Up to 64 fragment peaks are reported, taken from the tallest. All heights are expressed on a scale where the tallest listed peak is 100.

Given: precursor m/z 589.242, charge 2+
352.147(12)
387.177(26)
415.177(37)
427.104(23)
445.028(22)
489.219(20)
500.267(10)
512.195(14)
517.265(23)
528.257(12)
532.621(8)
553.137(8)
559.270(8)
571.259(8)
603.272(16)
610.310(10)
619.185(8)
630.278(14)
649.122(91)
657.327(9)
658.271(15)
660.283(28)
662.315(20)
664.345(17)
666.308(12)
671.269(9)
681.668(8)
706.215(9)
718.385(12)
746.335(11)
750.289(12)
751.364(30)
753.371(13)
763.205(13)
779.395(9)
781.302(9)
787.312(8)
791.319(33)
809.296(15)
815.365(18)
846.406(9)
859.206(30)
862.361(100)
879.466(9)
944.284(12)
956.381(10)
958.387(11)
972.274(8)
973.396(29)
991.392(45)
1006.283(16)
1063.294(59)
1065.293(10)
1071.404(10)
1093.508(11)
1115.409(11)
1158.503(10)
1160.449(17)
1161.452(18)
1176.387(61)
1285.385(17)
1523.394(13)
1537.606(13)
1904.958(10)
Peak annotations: b(3) at 387.18, y(3) at 489.22, y(4) at 603.27, y(5) at 660.28, b(6)-H2O at 671.27, y(6) at 791.32, b(7)-NH3 at 809.30, y(7) at 862.36, b(8)-NH3 at 956.38, b(8) at 973.40, y(8) at 991.39
ID: WEAMGNHFW
Chance of being right: 99%
PTMs: none | Chemical formula: C56H68N14O13S | Calculated mass: 1176.4811 Da | Cleavages seen: 7 of 8 | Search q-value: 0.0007 | Protein match: Transformation/transcription domain-associated protein (TRRAP, Q9Y4A5) | Residues: 2483-2491 | Species: Homo sapiens

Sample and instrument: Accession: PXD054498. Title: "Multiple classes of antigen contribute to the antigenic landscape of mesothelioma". This sample is of Homo sapiens origin. Sample conditions: material: pleural effusion cells; clinical group: epithelioid malignant pleural mesothelioma; extract: HLA class I peptides (W6/32 immunoprecipitation). The spectra come from peptides that were not subjected to protease digestion. Instrument of acquisition: Bruker Daltonics timsTOF series.